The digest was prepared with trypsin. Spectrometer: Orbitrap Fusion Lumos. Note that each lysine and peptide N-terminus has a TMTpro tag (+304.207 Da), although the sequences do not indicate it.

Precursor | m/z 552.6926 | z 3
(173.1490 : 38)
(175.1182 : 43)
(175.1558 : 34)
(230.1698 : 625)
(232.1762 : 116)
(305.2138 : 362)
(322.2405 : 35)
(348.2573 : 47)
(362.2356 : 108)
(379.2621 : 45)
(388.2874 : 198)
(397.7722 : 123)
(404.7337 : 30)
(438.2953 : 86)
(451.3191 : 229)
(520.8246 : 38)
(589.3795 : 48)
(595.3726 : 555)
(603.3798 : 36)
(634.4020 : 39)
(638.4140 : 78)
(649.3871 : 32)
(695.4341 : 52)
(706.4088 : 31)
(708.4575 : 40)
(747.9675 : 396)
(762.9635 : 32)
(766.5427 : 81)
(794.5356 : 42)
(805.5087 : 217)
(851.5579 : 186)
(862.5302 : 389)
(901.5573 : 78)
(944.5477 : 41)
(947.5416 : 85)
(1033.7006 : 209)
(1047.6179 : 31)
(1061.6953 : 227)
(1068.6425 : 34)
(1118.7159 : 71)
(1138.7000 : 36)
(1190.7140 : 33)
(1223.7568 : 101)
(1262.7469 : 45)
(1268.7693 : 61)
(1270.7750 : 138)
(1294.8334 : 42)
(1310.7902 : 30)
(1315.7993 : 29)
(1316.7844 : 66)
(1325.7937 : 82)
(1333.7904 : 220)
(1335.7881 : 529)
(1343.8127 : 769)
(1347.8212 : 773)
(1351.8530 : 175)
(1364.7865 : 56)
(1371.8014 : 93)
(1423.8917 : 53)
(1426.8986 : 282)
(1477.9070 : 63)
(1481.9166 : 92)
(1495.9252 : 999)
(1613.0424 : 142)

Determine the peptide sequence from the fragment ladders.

A neutral mass of 1655.056 Da follows from the precursor at m/z 552.6926 with charge 3+.

y ladder, starting at 19.018 for water plus a proton, read from the C-terminus:
y1 451.3191: +432.3013 = K(+304.21)
y3 595.3726: +144.0535 = possibly G + S (order not shown)
y4 708.4575: +113.0849 = L/I
y5 805.5087: +97.0512 = P
y6 862.5302: +57.0215 = G
y7 1294.8334: +432.3032 = K(+304.21)
Step from the final y ion to the whole peptide (MH+): 361.23 = G with the terminal +304.21

b-ion ladder, read starting at the N-terminus, from a single proton (1.007):
b1 362.2356: +361.2283 = G with the terminal +304.21
b2 794.5356: +432.3000 = K(+304.21)
b3 851.5579: +57.0223 = G
b5 1061.6953: +210.1374 = possibly L/I + P (order not shown)
b6 1118.7159: +57.0206 = G
Gap between the last b ion and the whole peptide (MH+, less water): 519.34 = possibly K(+304.21) + S (order not shown)

Between the cleavages of b 1118.7159 and y 451.3191, by the precursor mass: 87.04 = S

GKGPIGSK is the matched peptide, and its calculated mass is 1655.055 Da. Caveat: nothing in these steps tells L from I.

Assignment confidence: 0.99
Fragment annotation:
cleaved tag	305.2138
b1	362.2356
b2(2+)	397.7722
y1	451.3191
y3	595.3726
b7(2+)	603.3798
y4	708.4575
a2	766.5427
b2	794.5356
y5	805.5087
b3	851.5579
y6	862.5302
a5	1033.7006
b5	1061.6953
b6	1118.7159
y7	1294.8334